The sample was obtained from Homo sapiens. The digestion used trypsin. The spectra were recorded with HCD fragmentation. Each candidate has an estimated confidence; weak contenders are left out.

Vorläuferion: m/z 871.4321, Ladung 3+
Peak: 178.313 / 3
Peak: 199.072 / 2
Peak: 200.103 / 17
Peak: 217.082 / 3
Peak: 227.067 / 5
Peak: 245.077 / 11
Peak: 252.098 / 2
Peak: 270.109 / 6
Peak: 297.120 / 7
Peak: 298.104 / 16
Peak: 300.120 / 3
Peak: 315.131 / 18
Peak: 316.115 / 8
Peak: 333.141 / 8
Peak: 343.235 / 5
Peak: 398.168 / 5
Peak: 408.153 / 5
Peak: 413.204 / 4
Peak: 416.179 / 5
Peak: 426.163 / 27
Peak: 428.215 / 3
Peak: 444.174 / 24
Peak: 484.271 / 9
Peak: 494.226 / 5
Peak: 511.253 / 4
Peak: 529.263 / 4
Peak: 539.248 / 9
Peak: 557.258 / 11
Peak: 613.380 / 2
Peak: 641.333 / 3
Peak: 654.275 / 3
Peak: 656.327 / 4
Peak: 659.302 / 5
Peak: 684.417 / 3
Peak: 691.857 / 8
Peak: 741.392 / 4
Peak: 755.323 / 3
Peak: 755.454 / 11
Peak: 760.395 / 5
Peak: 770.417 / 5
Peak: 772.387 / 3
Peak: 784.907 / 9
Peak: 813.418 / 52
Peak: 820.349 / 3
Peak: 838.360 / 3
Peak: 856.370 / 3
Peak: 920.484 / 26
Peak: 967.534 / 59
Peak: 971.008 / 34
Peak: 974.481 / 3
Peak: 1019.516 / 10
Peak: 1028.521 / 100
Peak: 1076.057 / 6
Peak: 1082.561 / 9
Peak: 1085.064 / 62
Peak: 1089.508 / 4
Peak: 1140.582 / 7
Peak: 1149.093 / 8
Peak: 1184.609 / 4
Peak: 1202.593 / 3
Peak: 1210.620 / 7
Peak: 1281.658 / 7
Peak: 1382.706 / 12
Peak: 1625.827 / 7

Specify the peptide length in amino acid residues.
A total of 25 residues.

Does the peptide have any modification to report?
Yes: deamidation on N6.

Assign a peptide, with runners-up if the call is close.
EDAQIN[Deamidated]TTIGSVTAQDPDAARNPVK, confident

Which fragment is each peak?
  343.235 y3+ +PVK
  613.380 y5+ +RN
  684.417 y6+ +A
  755.454 y7+ +A
  967.534 y9+ +PD
  484.271 y9++
  1082.561 y10+ +D
  1210.620 y11+ +Q
  1281.658 y12+ +A
  641.333 y12++
  1382.706 y13+ +T
  691.857 y13++
  741.392 y14++ +V
  784.907 y15++ +S
  1625.827 y16+ +G
  813.418 y16++
  920.484 y18++ +TI
  971.008 y19++ +T
  1028.521 y20++ +N[Deamidated]
  1085.064 y21++ +I
  1149.093 y22++ +Q
  1184.609 y23++ +A
  245.077 b2+ +ED
  316.115 b3+ +A
  444.174 b4+ +Q
  557.258 b5+ +I
  1019.516 y20-H2O++
  1076.057 y21-H2O++
  1140.582 y22-NH3++
  227.067 b2-H2O+
  298.104 b3-H2O+
  426.163 b4-H2O+
  539.248 b5-H2O+
  654.275 b6-H2O+
  755.323 b7-H2O+
  856.370 b8-H2O+
  217.082 a2+
  416.179 a4+
  529.263 a5+
  200.103 int. AQ
  315.131 int. DAQ
  428.215 int. DAQI

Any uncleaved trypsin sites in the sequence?
Cleavage did not occur after R21; the total is 1.

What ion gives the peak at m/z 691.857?
m/z 691.857, ion y13++, the last 13 residues (TAQDPDAARNPVK), charge 2+.